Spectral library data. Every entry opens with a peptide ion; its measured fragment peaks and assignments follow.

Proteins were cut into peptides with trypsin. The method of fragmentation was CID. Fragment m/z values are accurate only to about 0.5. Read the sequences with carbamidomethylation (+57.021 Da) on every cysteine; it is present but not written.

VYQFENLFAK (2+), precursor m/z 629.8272
235.1	7	a_2+
263.1	7	b_2+
269.0	10	?
271.0	8	?
314.0	92	?
315.0	33	?
316.0	100	?
317.0	27	?
365.2	10	y_3+
391.1	10	b_3+
479.3	30	?
480.2	10	?
488.3	29	?
489.6	17	?
498.6	17	?
538.1	7	b_4+
548.0	15	?
560.9	8	?
568.1	9	?
569.3	7	?
580.2	11	y_9++
592.2	7	y_5+
595.0	10	?
611.2	13	?
612.1	42	?
613.0	39	?
617.9	17	?
620.5	30	?
621.4	13	?
718.4	12	?
721.4	9	y_6+
722.4	8	?
749.3	10	?
868.4	34	y_7+
869.4	11	y_7+ M+1
894.5	9	b_7+
912.4	18	?
913.4	11	?
996.5	29	y_8+
997.5	14	y_8+ M+1
Confidence in the match: 99%